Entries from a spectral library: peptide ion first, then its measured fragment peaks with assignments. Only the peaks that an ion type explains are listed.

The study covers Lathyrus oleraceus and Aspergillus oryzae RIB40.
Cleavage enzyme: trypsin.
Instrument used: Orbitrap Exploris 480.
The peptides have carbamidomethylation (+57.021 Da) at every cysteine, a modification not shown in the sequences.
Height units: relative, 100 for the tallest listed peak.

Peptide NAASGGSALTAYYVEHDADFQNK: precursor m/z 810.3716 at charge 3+
* mz 129.103 abund 15 y1-H2O
* mz 136.076 abund 18 immonium Y
* mz 147.114 abund 12 y1
* mz 158.093 abund 78 a2
* mz 186.088 abund 100 b2
* mz 239.114 abund 13 b3-H2O
* mz 240.098 abund 12 b3-NH3
* mz 257.123 abund 41 b3
* mz 261.155 abund 16 y2
* mz 536.288 abund 10 y4
* mz 974.447 abund 15 y8
* mz 1043.476 abund 16 y19++
* mz 1087.004 abund 12 y20++
* mz 1087.505 abund 23 y20++ isotope
* mz 1103.471 abund 21 y9
* mz 1202.528 abund 16 y10
* mz 1365.612 abund 25 y11
* mz 1528.674 abund 19 y12
* mz 1599.723 abund 27 y13
* mz 1700.763 abund 16 y14
Estimated confidence: secure

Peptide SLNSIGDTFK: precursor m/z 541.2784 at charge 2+
* mz 120.081 abund 19 immonium F
* mz 129.103 abund 9 y1-H2O
* mz 147.113 abund 9 y1
* mz 173.129 abund 100 a2
* mz 201.124 abund 28 b2
* mz 274.105 abund 6 internal GDT
* mz 395.231 abund 13 y3
* mz 567.277 abund 29 y5
* mz 680.372 abund 13 y6
* mz 767.399 abund 20 y7
* mz 864.400 abund 9 y8-NH3
* mz 881.437 abund 53 y8
Estimated confidence: secure

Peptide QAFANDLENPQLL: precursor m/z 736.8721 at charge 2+
* mz 120.081 abund 100 immonium F
* mz 132.102 abund 19 y1
* mz 172.109 abund 28 a2
* mz 200.104 abund 37 b2
* mz 245.186 abund 70 y2
* mz 330.144 abund 25 b3-NH3
* mz 339.205 abund 53 internal PQL
* mz 340.162 abund 33 internal NPQ
* mz 347.173 abund 38 b3
* mz 453.270 abund 44 y4-NH3
* mz 470.299 abund 61 y4
* mz 630.256 abund 51 b6-NH3
* mz 647.286 abund 19 b6
* mz 743.331 abund 29 b7-NH3
* mz 760.369 abund 26 b7
* mz 871.402 abund 27 b8-H2O
* mz 872.381 abund 50 b8-NH3
* mz 889.414 abund 31 b8
* mz 985.442 abund 46 b9-H2O
* mz 986.416 abund 41 b9-NH3
* mz 1003.451 abund 97 b9
* mz 1228.573 abund 30 b11
Estimated confidence: secure

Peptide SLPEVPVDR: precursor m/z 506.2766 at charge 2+
* mz 173.129 abund 64 a2
* mz 175.119 abund 51 y1
* mz 201.124 abund 17 b2
* mz 326.172 abund 41 internal PEV
* mz 406.218 abund 81 y7++
* mz 486.267 abund 100 y4
* mz 585.336 abund 53 y5
* mz 714.381 abund 38 y6
* mz 811.432 abund 73 y7
Estimated confidence: secure